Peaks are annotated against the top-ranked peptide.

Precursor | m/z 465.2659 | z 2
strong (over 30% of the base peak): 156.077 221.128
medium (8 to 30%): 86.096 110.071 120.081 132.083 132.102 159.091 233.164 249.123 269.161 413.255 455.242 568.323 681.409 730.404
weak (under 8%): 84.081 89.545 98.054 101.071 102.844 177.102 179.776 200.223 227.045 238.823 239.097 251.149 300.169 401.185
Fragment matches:
- Imm-L/I, 86.096
- Imm-H, 110.071
- Imm-F, 120.081
- y1, 156.077
- Imm-W, 159.091
- a2, 221.128
- b2, 249.123
- y2-H2O, 251.149
- y2, 269.161
- int(LW), 300.169
- int(ILW), 413.255
- y3, 455.242
- y4, 568.323
- y5, 681.409
Leading candidate: TFILWLH
Confidence: almost certain, 99%
Modified residues: none
Share of listed intensity explained: 73%
Measured neutral mass: 928.517 Da
Termini: one end was not made by the enzyme

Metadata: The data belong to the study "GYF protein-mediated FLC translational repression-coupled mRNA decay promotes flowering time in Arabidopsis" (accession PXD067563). Derived from Arabidopsis thaliana. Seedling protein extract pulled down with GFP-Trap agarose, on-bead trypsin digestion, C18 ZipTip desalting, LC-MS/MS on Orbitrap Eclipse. Recorded for this sample: material: seedlings; time: 1 week old; genotype: gyf-1 complemented with pGYF1-GYF1-GFP; treatment: GFP-Trap pull-down; extract: GFP-Trap immunoprecipitate, on-bead digest. Proteolytic enzyme: trypsin. Acquisition details: instrument Orbitrap Eclipse, fragmentation HCD.